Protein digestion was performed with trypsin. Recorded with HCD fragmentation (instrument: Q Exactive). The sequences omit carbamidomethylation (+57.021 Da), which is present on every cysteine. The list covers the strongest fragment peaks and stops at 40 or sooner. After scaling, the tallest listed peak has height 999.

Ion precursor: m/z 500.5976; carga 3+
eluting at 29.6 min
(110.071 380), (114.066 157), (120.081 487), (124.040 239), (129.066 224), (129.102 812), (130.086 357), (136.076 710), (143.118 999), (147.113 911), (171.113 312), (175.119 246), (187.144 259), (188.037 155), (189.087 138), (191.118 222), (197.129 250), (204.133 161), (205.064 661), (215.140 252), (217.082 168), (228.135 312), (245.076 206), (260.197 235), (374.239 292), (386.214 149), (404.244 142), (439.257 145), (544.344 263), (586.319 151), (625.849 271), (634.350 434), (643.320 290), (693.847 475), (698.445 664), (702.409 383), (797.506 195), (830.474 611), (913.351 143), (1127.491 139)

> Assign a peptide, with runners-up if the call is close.
1. LTDEAYDRYIIK	confident, 99%

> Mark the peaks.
{"129.102": "y1-H2O", "130.086": "y1-NH3", "136.076": "imm. Y", "147.113": "y1", "187.144": "y3(2+)", "197.129": "b2-H2O", "215.140": "b2", "260.197": "y2", "404.244": "y6(2+)", "643.320": "y10(2+)", "693.847": "y11(2+)", "1127.491": "b9"}

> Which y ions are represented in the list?
y1, y2, y3, y6, y10 and y11.